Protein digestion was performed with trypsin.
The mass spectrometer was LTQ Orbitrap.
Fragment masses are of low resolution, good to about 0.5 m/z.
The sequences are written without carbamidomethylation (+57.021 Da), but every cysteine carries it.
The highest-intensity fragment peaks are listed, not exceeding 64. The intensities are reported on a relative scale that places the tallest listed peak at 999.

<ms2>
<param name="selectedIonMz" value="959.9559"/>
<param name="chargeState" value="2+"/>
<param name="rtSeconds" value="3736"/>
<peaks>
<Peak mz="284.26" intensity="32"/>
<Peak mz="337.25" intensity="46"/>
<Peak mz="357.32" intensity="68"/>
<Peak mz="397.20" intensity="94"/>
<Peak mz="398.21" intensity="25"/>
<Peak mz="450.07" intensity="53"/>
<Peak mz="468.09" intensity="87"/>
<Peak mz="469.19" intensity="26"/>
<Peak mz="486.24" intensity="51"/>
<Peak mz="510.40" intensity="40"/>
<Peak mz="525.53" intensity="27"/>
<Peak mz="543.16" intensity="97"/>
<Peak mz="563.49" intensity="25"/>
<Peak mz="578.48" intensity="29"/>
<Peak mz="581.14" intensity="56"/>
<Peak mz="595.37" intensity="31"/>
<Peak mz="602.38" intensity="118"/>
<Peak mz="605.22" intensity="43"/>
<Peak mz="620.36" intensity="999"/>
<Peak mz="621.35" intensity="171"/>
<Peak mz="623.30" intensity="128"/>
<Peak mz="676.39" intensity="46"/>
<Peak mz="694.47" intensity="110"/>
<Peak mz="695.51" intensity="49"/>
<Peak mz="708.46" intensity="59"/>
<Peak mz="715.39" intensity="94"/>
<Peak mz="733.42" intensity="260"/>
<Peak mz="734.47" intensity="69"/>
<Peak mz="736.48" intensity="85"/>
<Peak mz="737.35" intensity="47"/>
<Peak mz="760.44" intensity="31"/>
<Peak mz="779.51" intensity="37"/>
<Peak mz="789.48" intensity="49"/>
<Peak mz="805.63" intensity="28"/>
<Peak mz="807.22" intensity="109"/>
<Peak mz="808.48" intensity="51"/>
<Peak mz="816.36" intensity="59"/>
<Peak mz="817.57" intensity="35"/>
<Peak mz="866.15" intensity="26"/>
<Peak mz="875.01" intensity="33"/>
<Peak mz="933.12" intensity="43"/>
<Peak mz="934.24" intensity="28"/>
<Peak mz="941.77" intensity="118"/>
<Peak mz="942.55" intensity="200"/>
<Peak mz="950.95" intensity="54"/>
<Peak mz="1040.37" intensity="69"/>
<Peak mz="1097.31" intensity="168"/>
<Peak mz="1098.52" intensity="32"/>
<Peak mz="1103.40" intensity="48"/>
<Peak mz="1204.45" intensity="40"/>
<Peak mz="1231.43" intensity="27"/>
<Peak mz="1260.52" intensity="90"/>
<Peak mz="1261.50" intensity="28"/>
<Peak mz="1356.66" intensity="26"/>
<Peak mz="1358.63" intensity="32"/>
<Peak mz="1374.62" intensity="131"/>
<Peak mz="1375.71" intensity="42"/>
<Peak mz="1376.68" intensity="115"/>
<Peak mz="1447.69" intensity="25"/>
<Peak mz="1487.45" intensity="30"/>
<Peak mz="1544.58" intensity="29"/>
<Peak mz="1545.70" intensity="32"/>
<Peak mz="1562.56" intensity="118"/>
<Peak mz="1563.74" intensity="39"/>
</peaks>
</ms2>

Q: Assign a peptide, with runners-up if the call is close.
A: IGNFLNYGSHTGDADGFK(+6)
Confidence: 99%

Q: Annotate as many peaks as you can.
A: 357.32 y(3), 468.09 y(9)-H2O++, 543.16 y(5), 715.39 y(7), 816.36 y(8), 950.95 precursor-H2O++, 1040.37 y(10), 1097.31 y(11), 1103.40 b(10), 1204.45 b(11), 1260.52 y(12), 1356.66 y(13)-H2O, 1358.63 b(13)-H2O, 1374.62 y(13), 1375.71 y(13) isotope, 1376.68 b(13), 1447.69 b(14), 1544.58 b(15)-H2O, 1545.70 b(15)-NH3, 1562.56 b(15), 1563.74 b(15) isotope

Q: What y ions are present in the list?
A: y3, y5, y7, y8, y10, y11, y12 and y13.

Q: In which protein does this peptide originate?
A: Inverted formin-2 (Inf2, Q0GNC1), residues 797 to 814.

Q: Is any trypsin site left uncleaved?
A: No missed sites.

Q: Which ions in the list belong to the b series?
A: b10, b11, b13, b14 and b15.